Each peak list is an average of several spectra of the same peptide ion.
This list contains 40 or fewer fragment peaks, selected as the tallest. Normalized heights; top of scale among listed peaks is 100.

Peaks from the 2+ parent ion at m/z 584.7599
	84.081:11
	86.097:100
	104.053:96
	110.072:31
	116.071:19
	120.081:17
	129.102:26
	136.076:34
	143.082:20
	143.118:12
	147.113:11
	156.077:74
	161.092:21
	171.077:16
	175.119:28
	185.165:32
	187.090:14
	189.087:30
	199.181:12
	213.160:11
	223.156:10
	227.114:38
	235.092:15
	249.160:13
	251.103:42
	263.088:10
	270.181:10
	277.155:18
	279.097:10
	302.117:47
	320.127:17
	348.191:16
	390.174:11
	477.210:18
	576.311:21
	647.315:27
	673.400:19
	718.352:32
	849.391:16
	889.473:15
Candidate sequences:
  STMMAGLSYAH (0.99)
Molecular formula: C49H77N13O16S2
Calculated monoisotopic mass: 1167.5053 Da
Intensity explained: 66%
Source protein: MltA-interacting protein (mipA, P0A908)
Residues: 107-117
Taxon: Escherichia coli
Residues whose order the peaks leave open: S1-T2, G6-L7
Peak annotations:
156.077  y1
227.114  y2
390.174  y3
477.210  y4
647.315  y6
718.352  y7
849.391  y8
189.087  b2
320.127  b3
171.077  b2-H2O
302.117  b3-H2O
161.092  a2
235.092  internal MM-CO
251.103  internal SY
263.088  internal MM
86.097  Imm-L/I
104.053  Imm-M
110.072  Imm-H
136.076  Imm-Y

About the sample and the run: The sample originates from Escherichia coli. Fragment ions were generated by HCD.